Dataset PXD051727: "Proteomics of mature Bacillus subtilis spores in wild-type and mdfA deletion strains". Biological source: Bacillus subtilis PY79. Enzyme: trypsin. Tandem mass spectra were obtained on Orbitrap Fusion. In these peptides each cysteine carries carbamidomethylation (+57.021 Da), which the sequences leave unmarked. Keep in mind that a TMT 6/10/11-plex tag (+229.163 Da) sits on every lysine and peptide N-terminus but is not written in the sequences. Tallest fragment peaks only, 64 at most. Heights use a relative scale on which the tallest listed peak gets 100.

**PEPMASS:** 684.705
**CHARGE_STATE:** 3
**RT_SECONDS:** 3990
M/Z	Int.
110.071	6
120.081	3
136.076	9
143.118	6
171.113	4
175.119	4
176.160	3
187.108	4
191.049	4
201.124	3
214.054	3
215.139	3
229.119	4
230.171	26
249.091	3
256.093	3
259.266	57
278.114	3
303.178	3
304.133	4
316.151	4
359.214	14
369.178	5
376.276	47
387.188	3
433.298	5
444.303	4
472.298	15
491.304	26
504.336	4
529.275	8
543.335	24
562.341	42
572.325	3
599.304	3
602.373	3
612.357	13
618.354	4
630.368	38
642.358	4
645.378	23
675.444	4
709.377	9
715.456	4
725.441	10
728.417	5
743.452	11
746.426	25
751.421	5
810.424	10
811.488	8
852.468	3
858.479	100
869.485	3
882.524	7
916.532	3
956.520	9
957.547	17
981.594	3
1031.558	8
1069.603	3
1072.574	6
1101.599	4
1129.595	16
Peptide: EIASIDVDGLTM[Oxidation]ADK (99%)
Molecular formula: C82[13C]8H152N18[15N]2O31S
Calculated monoisotopic mass: 2051.0862 Da
Matched intensity: 73%
Cleavages seen: 14 of 14
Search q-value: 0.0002
Source protein: Stage V sporulation protein AF (spoVAF, P31845)
Organism: Bacillus subtilis
Observed mass: 2051.093 Da
Order not shown by the fragments: none
Peak labels:
143.118 internal-GL-CO
171.113 internal-GL
201.124 internal-SI
215.139 internal-LT
229.119 internal-ID
230.171 intact tag
249.091 internal-TM[Oxidation]
316.151 internal-SID
359.214 b1
376.276 y1
387.188 internal-ASID
444.303 a2
472.298 b2
491.304 y2
543.335 b3
562.341 y3
602.373 a4
612.357 b4-H2O
630.368 b4
645.378 y4-CH4SO
709.377 y4
715.456 a5
725.441 b5-H2O
743.452 b5
746.426 y5-CH4SO
810.424 y5
858.479 b6
916.532 y7-CH4SO
957.547 b7
1031.558 y8-CH4SO
1072.574 b8
1101.599 a9
1129.595 b9